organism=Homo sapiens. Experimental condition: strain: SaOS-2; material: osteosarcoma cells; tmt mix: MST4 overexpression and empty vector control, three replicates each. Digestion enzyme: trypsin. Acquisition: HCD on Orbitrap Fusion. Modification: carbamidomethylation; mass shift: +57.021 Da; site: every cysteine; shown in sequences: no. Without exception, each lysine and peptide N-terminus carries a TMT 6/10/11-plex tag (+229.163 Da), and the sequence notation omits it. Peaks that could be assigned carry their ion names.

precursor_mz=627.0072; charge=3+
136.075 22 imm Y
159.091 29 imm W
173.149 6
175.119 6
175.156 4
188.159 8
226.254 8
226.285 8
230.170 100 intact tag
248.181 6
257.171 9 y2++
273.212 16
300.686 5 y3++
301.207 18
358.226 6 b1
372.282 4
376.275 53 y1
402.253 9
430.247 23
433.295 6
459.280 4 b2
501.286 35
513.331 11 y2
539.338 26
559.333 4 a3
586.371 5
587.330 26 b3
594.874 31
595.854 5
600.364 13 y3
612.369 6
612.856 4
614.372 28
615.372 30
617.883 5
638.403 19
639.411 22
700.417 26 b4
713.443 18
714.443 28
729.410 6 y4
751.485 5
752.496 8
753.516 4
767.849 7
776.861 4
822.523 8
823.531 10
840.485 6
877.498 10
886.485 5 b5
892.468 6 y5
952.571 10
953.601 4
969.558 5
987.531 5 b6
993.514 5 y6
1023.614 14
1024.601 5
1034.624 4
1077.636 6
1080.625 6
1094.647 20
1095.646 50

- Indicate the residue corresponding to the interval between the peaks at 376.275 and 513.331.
  A gap of 137.056 fits histidine (H), residue mass 137.059.

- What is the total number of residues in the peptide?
  It contains 11 residues.

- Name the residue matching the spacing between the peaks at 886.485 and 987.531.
  Subtraction gives 101.046, which matches the residue mass of threonine (T) (101.048).

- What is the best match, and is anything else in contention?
  QTQLWTYESHK
ID confidence: 0.99

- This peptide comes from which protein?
  Mitochondrial glutathione transporter SLC25A40 (SLC25A40, Q8TBP6), residues 264 to 274.